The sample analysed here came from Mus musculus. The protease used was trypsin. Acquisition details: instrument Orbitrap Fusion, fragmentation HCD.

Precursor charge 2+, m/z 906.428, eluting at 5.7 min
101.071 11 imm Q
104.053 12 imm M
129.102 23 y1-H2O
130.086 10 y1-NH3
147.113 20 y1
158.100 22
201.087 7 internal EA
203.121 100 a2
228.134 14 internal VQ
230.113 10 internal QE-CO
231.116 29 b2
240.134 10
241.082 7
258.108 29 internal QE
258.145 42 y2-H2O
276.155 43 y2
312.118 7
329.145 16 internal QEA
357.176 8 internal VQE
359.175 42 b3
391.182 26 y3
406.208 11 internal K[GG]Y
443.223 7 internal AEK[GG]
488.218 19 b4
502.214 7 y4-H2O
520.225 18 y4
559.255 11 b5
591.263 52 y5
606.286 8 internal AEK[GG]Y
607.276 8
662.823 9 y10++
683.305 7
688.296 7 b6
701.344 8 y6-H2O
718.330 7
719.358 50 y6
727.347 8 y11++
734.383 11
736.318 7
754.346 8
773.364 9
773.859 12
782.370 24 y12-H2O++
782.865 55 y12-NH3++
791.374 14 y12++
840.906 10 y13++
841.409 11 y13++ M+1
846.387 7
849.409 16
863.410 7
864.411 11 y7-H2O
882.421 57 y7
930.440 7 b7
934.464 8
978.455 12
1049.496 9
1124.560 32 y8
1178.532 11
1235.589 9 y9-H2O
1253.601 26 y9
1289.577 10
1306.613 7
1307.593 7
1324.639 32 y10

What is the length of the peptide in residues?
Residue count: 14.

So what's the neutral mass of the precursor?
Neutral mass = 2 × (m/z − 1.00728) = 1810.841 Da.

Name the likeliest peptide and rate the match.
MVQEAEK[GG]YKAEDEK (99%)